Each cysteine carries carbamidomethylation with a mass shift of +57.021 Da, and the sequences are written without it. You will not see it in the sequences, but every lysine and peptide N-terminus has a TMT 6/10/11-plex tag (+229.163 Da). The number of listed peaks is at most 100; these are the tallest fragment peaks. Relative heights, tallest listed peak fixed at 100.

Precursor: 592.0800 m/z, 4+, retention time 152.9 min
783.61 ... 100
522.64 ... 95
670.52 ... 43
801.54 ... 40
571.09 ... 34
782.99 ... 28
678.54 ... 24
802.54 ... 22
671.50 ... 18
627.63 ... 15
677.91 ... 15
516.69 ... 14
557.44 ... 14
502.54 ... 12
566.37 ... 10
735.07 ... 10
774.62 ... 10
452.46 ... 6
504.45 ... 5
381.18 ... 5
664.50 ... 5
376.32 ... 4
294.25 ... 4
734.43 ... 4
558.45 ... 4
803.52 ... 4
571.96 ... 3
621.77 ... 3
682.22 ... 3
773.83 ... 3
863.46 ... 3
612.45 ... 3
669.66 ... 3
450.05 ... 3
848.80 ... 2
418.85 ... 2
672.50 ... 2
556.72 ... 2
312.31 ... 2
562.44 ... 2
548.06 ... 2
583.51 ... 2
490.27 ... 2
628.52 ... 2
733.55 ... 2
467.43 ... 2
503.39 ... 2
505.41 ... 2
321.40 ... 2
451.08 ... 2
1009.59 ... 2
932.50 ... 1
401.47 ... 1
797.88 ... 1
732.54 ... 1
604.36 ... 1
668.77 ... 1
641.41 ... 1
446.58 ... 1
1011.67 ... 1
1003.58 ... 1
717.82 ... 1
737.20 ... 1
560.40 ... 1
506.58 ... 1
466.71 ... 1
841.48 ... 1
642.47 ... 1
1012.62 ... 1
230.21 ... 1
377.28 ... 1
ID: VLDIMPLTLHACMHQK
ID confidence: very strong
Mods: only the fixed ones; Error: +1.0 ppm; Intensity explained: 62%; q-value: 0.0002; Protein: ATP-dependent RNA helicase DDX24 (DDX24, Q9GZR7); Protein positions: 609-624; Organism: Homo sapiens; Measured neutral mass: 2364.291 Da; Residues the ladder does not order: V1-D3, A11-H14
Ion assignments: [(376.32, "y1"), (377.28, "y1 iso1"), (502.54, "y6++"), (504.45, "y2"), (505.41, "y2 iso1"), (516.69, "y11-H2O+++ or y11-NH3+++"), (522.64, "y11+++"), (557.44, "b3"), (558.45, "b3 iso1"), (566.37, "y12+++"), (571.09, "y7++"), (627.63, "y8++"), (670.52, "b4"), (671.50, "b4 iso1"), (677.91, "y9++"), (682.22, "b10++"), (734.43, "y10++"), (782.99, "y11++"), (801.54, "b5"), (802.54, "b5 iso1"), (848.80, "y12++")]

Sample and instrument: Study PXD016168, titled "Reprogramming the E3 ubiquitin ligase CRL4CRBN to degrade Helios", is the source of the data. Origin (species): Homo sapiens. Sample conditions: run type: fraction series; strain: Jurkat; material: cells; health: T-cell acute lymphoblastic leukemia cell line; time: 4 hours; tmt channels: vehicle (DMSO) x3, ALV1 1 µM, ALV2 1 µM; fraction: 23. The peptides result from digestion with trypsin. Mass spectrometer Orbitrap Fusion Lumos, fragmentation CID. Low-resolution MS/MS; allow 0.5 m/z on fragment masses.